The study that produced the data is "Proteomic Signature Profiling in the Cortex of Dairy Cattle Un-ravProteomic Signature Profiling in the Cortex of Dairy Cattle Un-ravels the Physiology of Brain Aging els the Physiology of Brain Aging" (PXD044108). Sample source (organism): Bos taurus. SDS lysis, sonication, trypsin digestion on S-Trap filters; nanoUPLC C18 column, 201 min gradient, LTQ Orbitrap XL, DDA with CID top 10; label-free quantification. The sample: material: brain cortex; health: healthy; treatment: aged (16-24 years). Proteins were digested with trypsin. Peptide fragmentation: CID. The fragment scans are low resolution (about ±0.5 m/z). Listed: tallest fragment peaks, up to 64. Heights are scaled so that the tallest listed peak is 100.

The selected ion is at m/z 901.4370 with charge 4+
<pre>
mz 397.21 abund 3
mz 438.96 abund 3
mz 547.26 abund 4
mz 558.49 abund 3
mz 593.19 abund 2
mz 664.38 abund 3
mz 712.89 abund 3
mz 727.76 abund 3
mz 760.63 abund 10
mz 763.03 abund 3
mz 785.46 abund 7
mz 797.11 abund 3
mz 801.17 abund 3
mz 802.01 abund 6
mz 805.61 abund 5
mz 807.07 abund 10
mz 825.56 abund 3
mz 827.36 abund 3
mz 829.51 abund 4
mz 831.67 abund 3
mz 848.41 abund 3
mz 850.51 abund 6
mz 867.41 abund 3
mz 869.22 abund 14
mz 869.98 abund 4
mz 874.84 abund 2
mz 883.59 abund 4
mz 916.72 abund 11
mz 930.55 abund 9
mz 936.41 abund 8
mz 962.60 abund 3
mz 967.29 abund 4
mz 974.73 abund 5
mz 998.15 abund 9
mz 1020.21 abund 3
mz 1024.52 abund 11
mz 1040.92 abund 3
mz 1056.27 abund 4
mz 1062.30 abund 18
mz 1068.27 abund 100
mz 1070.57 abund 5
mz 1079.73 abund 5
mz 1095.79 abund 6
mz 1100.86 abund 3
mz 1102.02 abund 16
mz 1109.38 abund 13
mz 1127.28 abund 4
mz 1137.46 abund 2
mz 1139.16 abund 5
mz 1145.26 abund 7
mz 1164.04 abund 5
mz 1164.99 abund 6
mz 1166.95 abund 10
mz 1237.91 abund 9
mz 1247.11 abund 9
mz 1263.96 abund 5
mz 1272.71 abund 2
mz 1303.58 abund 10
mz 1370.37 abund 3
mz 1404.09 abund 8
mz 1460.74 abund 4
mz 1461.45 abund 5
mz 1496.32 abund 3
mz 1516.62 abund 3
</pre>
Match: IGETPLADSILC[Carbamidomethyl]DGLTDAFHN[Deamidated]YHMGITAENVAR
Reliability: 0.60
Also possible: IGETPLADSILC[Carbamidomethyl]DGLTDAFHNYHMGITAEN[Deamidated]VAR [0.15]; something unlisted [0.25]
Localization is not certain.
Neutral mass: 3601.719 Da
Peak annotations for the first candidate:
1068.27,y29+++
1102.02,y30+++
1109.38,y20++
916.72,y16++
1024.52,y18++
1166.95,y21++
1303.58,y23++
760.63,y7
930.55,y9
1237.91,y22-H2O++
1247.11,y22++
998.15,y27+++
936.41,y25+++
1461.45,y26++
664.38,b7-H2O